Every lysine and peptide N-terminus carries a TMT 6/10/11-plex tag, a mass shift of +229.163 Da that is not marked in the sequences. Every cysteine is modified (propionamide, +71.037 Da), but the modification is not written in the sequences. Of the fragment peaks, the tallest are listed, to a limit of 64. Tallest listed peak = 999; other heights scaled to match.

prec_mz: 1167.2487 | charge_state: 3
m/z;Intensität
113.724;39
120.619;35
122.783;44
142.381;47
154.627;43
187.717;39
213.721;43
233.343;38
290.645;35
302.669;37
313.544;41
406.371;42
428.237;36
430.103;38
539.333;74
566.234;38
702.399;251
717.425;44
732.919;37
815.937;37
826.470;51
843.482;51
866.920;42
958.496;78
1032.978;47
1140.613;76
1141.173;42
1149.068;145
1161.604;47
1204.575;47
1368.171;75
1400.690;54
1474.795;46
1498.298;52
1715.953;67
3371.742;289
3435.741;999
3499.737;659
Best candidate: SGDAAIVDM(+15.99)VPGKPM(+15.99)CVESFSDYPPLGR
Estimated confidence: 0.60
Marked peaks:
| m/z | ion |
|---|---|
| 3499.737 | p |
| 702.399 | y6 |
| 1140.613 | b10-CH4SO |
| 539.333 | y5 |
| 1715.953 | b13 |
| 843.482 | b7 |

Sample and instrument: In terms of species, the sample is from Mus musculus. Conditions of this sample: material: brain myelin; mixed conditions: wild type and FA2H knockout at 6, 13 and 17 months. The proteins had been digested by trypsin. Instrument = LTQ Orbitrap Velos. Fragment peaks have been charge-reduced to 1+ wherever their charge could be determined.